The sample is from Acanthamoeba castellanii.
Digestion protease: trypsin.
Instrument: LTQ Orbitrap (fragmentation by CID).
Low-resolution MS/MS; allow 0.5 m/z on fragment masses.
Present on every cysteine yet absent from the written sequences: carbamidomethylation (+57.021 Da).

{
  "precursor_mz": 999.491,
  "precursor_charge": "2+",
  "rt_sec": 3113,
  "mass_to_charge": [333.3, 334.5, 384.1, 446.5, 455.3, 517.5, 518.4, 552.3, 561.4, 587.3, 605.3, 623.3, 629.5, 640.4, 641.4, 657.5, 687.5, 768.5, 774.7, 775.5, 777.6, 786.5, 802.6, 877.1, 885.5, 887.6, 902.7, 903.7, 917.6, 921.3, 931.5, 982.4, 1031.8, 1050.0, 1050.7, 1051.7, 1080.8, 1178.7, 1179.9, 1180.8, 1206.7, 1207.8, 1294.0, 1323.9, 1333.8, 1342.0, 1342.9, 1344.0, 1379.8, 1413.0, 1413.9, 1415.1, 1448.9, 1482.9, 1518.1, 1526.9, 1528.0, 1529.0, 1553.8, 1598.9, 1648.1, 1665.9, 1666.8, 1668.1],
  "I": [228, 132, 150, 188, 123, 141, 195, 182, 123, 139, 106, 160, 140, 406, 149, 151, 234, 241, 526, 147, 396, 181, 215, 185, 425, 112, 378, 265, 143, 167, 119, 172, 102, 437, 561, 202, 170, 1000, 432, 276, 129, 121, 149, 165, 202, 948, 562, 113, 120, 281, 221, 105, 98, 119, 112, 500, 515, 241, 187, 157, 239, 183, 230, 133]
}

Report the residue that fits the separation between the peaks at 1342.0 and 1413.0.
Difference 71.0, in line with alanine (A) (residue mass 71.0).

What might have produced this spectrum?
TGAGNANAYEFQSGLAIWK
Posterior probability: 0.99

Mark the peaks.
333.3 [y2], 446.5 [y3], 455.3 [b6-NH3], 517.5 [y4], 629.5 [a8], 640.4 [b8-NH3], 641.4 [b8-NH3 isotope], 657.5 [b8], 687.5 [y6], 774.7 [y7], 775.5 [y7 isotope], 802.6 [b9-H2O], 902.7 [y8], 903.7 [y8 isotope], 931.5 [b10-H2O], 1031.8 [y9-H2O], 1050.0 [y9], 1178.7 [y10], 1179.9 [y10 isotope], 1206.7 [b12-H2O], 1207.8 [b12-H2O isotope], 1323.9 [y11-H2O], 1342.0 [y11], 1342.9 [y11 isotope], 1413.0 [y12], 1413.9 [y12 isotope], 1526.9 [y13], 1528.0 [y13 isotope], 1665.9 [b17], 1666.8 [b17 isotope]

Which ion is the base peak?
Peak m/z 1178.7 -> y10: the last 10 residues (EFQSGLAIWK), charge 1+.

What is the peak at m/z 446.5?
The annotation at m/z 446.5 is y3, which stands for the last 3 residues (IWK), charge 1+.

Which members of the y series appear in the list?
y2, y3, y4, y6, y7, y8, y9, y10, y11, y12 and y13.

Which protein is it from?
Leucine-binding protein domain-containing protein (ACA1_279470, L8H749), residues 377 to 395.